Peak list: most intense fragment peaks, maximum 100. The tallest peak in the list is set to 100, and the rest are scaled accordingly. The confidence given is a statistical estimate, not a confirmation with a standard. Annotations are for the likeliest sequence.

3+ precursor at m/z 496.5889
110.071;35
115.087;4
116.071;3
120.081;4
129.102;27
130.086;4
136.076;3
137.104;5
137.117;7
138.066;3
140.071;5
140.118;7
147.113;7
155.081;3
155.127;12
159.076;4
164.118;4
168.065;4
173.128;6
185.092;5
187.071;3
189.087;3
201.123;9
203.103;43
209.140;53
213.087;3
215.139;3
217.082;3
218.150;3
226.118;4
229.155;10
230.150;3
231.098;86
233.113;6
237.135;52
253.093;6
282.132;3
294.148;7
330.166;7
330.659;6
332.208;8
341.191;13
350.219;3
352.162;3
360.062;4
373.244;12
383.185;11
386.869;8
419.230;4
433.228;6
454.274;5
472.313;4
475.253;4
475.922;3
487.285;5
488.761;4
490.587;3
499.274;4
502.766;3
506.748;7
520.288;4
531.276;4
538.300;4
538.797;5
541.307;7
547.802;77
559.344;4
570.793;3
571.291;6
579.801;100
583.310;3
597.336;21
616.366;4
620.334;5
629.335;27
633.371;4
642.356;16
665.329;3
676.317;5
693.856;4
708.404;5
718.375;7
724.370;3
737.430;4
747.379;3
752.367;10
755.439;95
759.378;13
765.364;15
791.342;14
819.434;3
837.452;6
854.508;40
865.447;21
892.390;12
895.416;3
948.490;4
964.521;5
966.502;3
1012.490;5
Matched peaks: 147.113 y1+ +K, 294.148 y2+ +M(ox), 502.766 y8++, 531.276 y9++ +G, 579.801 y10++ +P, 386.869 y10+++, 629.335 y11++ +V, 693.856 y12++ +E, 231.098 b2+ +TE, 330.166 b3+ +V, 129.102 y1-H2O+, 130.086 y1-NH3+, 230.150 y2-CH4SO+, 499.274 y9-CH4SO++, 547.802 y10-CH4SO++, 570.793 y10-H2O++, 571.291 y10-NH3++, 597.336 y11-CH4SO++, 620.334 y11-H2O++, 213.087 b2-H2O+, 203.103 a2+, 475.253 parent-CH4SO+++, 490.587 parent-H2O+++, 341.191 internal-PRS
Suggested sequence: TEVPGPRSQELM(ox)K (99%)
Modifications: oxidation on M12
Calculated monoisotopic mass: 1486.7450 Da
Mass error: -0.1 ppm
Share of listed intensity explained: 41%
Bond coverage: 7 of 12
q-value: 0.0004
From protein: 4-aminobutyrate aminotransferase, mitochondrial (ABAT, P80404)
Observed mass: 1486.745 Da

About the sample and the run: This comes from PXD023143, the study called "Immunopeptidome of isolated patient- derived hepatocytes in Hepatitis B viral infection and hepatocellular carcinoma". Sample organism: Homo sapiens. Sample details: extract: HLA-I bound peptides (immunoprecipitation). No protease digestion was performed before the peptides were measured. Recorded with HCD fragmentation (instrument: Orbitrap Fusion Lumos).